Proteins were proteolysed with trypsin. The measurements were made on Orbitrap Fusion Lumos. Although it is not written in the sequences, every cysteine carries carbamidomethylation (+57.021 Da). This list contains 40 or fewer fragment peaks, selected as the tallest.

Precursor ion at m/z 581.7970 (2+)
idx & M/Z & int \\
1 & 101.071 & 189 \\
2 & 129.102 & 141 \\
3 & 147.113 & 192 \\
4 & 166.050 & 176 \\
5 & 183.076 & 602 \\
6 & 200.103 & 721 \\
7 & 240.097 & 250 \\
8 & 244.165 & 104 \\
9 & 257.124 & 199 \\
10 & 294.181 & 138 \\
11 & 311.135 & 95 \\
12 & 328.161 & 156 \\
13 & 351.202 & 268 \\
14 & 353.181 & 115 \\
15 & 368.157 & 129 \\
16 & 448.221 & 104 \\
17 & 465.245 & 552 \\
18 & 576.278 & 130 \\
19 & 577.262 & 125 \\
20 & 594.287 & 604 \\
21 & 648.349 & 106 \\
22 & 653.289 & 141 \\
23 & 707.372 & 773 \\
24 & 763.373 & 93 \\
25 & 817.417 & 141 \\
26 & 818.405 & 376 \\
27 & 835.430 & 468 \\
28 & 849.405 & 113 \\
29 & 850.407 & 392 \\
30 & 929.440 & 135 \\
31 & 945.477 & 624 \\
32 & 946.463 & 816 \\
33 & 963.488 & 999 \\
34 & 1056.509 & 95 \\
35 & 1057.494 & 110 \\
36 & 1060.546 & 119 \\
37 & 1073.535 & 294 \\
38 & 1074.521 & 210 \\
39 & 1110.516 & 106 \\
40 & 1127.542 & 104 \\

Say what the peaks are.
* 147.113 = y1 +K
* 294.181 = y2 +F
* 351.202 = y3 +G
* 465.245 = y4 +N
* 594.287 = y5 +E
* 707.372 = y6 +L
* 835.430 = y7 +Q
* 963.488 = y8 +Q
* 200.103 = b2 +AQ
* 328.161 = b3 +Q
* 129.102 = y1-H2O
* 448.221 = y4-NH3
* 576.278 = y5-H2O
* 577.262 = y5-NH3
* 817.417 = y7-H2O
* 818.405 = y7-NH3
* 945.477 = y8-H2O
* 946.463 = y8-NH3
* 1073.535 = y9-H2O
* 1074.521 = y9-NH3
* 183.076 = b2-NH3
* 311.135 = b3-NH3
* 257.124 = internal QQ
* 101.071 = imm(Q)

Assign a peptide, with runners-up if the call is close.
AQQQLENGFK
Probability: 99%
Other candidates: none